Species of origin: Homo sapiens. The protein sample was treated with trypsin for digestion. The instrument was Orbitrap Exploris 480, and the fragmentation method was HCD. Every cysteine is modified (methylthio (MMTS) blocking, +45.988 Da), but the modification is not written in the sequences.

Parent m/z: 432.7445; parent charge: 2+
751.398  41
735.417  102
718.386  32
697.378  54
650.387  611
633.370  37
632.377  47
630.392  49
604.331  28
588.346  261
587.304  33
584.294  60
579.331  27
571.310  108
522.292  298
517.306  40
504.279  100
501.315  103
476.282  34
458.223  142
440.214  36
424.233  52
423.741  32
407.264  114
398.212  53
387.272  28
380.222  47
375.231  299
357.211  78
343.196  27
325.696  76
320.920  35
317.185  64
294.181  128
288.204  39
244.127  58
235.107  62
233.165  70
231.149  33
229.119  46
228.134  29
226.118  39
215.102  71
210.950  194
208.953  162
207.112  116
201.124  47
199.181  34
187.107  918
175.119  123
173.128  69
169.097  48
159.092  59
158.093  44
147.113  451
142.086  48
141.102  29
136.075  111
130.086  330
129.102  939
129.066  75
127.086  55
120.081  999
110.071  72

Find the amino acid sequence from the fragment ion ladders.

Given a precursor m/z of 432.7445 and a charge of 2+, the neutral mass equals 863.474 Da.

y-ion ladder, read starting at the C-terminus, from H2O plus a proton (19.018):
y1 147.113: +128.095 = K
y2 294.181: +147.068 = F
y3 407.264: +113.083 = L/I
y4 522.292: +115.028 = D
y5 650.387: +128.095 = K
Step from the final y ion to the whole peptide (MH+): 214.09 = a gap that could be D + V

b series, N-terminal residue first, counted from a proton (1.007):
b2 215.102: +214.095 = a gap that could be D + V
b3 343.196: +128.094 = K
b4 458.223: +115.027 = D
b5 571.310: +113.087 = L/I
From the last b ion to the whole peptide (MH+, less water): 275.16 = a gap that could be F + K

What the steps support is [214.095 Da]KDLFK; they leave the rest open. L is written for L/I.

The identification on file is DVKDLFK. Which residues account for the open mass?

Gap 214.095 -> DV (214.095)
Its calculated mass is 863.475 Da, and the precursor gives 863.474.

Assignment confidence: 99%
Ion assignments: 120.081 = Imm-F | 129.102 = y1-H2O | 130.086 = y1-NH3 | 147.113 = y1 | 187.107 = a2 | 201.124 = internal-DL-CO | 215.102 = b2 | 229.119 = internal-DL | 244.127 = internal-KD | 294.181 = y2 | 317.185 = y5-NH3^2 | 325.696 = y5^2 | 343.196 = b3 | 357.211 = internal-KDL | 375.231 = y6^2 | 407.264 = y3 | 423.741 = precursor-H2O^2 | 424.233 = precursor-NH3^2 | 440.214 = b4-H2O | 458.223 = b4 | 504.279 = y4-H2O | 522.292 = y4 | 571.310 = b5 | 632.377 = y5-H2O | 650.387 = y5